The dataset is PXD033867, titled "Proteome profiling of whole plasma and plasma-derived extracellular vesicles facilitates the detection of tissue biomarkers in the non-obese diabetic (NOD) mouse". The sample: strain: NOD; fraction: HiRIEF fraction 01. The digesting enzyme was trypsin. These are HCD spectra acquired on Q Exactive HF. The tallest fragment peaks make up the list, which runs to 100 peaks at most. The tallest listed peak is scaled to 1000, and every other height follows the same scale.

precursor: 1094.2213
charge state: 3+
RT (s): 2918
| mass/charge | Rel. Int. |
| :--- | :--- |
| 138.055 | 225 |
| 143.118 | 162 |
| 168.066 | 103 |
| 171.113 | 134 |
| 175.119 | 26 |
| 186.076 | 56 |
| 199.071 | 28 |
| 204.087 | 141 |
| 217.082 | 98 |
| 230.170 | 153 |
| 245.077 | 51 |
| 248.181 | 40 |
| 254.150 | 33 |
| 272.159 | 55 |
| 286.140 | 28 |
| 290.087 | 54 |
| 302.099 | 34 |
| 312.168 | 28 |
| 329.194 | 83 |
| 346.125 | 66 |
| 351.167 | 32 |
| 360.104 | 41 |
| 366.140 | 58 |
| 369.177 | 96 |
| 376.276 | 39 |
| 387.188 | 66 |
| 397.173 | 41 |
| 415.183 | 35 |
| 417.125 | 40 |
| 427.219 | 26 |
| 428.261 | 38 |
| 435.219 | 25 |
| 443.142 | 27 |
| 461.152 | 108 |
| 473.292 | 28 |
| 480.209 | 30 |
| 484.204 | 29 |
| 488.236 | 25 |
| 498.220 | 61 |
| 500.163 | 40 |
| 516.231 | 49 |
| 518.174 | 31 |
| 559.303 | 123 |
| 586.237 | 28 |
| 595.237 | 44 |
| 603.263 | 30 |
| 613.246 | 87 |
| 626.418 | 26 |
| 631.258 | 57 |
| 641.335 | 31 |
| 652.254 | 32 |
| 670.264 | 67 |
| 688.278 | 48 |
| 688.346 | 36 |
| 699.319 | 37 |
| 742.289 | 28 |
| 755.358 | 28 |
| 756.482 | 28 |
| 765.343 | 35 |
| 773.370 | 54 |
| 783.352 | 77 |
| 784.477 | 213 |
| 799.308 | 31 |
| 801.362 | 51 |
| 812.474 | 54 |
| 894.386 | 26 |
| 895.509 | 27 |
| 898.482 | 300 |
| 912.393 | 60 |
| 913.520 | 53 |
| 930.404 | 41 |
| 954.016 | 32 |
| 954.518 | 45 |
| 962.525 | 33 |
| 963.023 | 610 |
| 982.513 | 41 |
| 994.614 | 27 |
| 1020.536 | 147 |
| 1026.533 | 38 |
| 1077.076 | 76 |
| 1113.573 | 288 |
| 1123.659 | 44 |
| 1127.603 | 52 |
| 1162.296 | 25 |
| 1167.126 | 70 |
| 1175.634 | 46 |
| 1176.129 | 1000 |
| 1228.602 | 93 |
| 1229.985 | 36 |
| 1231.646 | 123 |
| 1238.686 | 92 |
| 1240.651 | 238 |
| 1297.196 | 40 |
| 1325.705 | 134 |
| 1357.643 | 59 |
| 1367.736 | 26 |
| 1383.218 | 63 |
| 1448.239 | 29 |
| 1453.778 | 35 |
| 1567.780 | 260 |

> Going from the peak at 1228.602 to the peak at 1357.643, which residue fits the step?
The residue mass of glutamate (E) is 129.043, which matches the gap of 129.041.

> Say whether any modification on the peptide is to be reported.
Yes. To report: a TMT 6/10/11-plex tag on K14.

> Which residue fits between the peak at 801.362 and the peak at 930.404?
Here the gap is 129.042, a match for glutamate (E) with its residue mass of 129.043.

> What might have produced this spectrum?
GLTDEDGLEPTIDK[+229.1629]PLEDSQPLEMVGPR
Confidence in the match: 0.99
Competing matches: n/a

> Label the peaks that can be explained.
175.119 = y_1, 329.194 = y_3, 428.261 = y_4, 559.303 = y_5, 688.346 = y_6, 898.482 = y_8, 1026.533 = y_9, 1113.573 = y_10, 1228.602 = y_11, 1357.643 = y_12, 1567.780 = y_14, 963.023 = y_15^2+, 1020.536 = y_16^2+, 1077.076 = y_17^2+, 1127.603 = y_18^2+, 1176.129 = y_19^2+, 1240.651 = y_20^2+, 1297.196 = y_21^2+, 1325.705 = y_22^2+, 1383.218 = y_23^2+, 171.113 = b_2, 272.159 = b_3, 387.188 = b_4, 516.231 = b_5, 631.258 = b_6, 688.278 = b_7, 801.362 = b_8, 930.404 = b_9, 312.168 = y_3-NH3, 954.016 = y_15-H2O^2+, 954.518 = y_15-NH3^2+, 1167.126 = y_19-H2O^2+, 1231.646 = y_20-H2O^2+, 254.150 = b_3-H2O, 369.177 = b_4-H2O, 498.220 = b_5-H2O, 613.246 = b_6-H2O, 670.264 = b_7-H2O, 783.352 = b_8-H2O, 912.393 = b_9-H2O, 143.118 = a_2, 488.236 = a_5, 603.263 = a_6, 773.370 = a_8, 199.071 = internal TD-H2O, 217.082 = internal TD, 245.077 = internal DE, 286.140 = internal DGL, 302.099 = internal EDG, 346.125 = internal TDE, 360.104 = internal DED, 415.183 = internal EDGL, 417.125 = internal DEDG, 427.219 = internal PTID, 461.152 = internal TDED, 473.292 = internal DK[+229.1629], 784.477 = internal PTIDK[+229.1629], 230.170 = cleaved tag

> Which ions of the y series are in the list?
y1, y3, y4, y5, y6, y8, y9, y10, y11, y12, y14, y15, y16, y17, y18, y19, y20, y21, y22 and y23.